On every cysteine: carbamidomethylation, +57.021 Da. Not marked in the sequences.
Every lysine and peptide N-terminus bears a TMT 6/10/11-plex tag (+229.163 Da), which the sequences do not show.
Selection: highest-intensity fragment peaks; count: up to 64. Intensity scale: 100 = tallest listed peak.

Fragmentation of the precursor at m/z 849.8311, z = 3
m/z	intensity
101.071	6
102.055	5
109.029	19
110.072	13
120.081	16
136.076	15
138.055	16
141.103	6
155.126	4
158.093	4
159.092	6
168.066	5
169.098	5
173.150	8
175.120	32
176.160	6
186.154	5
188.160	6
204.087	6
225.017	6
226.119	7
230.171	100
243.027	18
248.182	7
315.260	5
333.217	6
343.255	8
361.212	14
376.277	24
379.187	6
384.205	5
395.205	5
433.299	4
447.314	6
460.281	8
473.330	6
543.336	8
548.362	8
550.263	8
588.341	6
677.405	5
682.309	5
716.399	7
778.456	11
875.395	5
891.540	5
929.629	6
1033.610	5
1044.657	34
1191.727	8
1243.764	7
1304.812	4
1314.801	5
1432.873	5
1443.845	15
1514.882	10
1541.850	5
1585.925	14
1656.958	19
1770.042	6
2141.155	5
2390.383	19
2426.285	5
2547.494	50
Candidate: MVQQLGKAEAAALTETAK 0.99
Formula: C103[13C]12H198N25[15N]3O33S; Calculated mass: 2546.4710 Da; Share of listed intensity explained: 48%; Bond coverage: 15 of 17; Neutral mass: 2546.471 Da; Residues the ladder does not order: L5-K7
Matched peaks: 230.171 [cleaved tag], 2547.494 [parent], 376.277 [y1], 1656.958 [b12], 1443.845 [b9], 1585.925 [b11], 361.212 [b1], 778.456 [y5], 1514.882 [b10], 548.362 [y3], 460.281 [b2], 1243.764 [b7], 716.399 [b4], 447.314 [y2], 1770.042 [b13], 101.071 [imm. Q], 588.341 [b3], 333.217 [a1], 891.540 [y6], 677.405 [y4], 102.055 [imm. E], 1314.801 [b8], 1033.610 [y8]

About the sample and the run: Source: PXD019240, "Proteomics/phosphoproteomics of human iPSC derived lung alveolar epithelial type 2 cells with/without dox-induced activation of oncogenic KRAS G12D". Origin (species): Homo sapiens. The digesting enzyme was trypsin. Instrument = Q Exactive HF-X. Note that fragments of known charge are reported as if singly charged.